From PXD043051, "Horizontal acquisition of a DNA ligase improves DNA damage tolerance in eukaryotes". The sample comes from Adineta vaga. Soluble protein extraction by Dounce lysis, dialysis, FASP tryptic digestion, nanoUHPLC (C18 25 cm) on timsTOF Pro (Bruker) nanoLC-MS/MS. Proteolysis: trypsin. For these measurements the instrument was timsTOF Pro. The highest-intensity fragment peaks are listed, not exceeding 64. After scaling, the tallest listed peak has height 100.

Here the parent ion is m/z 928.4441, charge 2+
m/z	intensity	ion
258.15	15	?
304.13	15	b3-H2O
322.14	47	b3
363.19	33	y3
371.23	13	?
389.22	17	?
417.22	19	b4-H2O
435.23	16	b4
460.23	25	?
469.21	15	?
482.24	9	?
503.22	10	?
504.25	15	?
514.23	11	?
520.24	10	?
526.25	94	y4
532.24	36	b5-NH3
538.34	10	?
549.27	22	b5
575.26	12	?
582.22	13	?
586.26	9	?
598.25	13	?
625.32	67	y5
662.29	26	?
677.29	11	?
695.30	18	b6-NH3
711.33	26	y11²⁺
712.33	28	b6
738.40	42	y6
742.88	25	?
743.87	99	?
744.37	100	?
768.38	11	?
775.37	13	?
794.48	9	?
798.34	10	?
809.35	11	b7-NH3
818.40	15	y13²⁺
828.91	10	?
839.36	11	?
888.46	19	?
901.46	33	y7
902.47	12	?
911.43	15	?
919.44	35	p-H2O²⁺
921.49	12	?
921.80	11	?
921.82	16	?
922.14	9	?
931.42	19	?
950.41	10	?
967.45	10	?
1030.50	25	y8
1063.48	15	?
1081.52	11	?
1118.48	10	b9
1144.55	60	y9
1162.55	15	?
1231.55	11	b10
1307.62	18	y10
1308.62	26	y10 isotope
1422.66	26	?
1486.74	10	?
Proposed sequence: GYTLNYNEYIVYDTK - high, 99%
Molecular formula: C86H122N18O28
Calculated monoisotopic mass: 1854.8676 Da
Matched intensity: 49%
Bonds covered: 11 of 14
Stretches of unproven order: G1-Y2, D13-K15
Likely co-fragmented peptide: AANDPEIQQILSDPGMR, charge 2, m/z 927.96; its peaks: 460.23 -> y4, 575.26 -> y5, 598.25 -> b6, 662.29 -> y6, 775.37 -> y7, 888.46 -> y8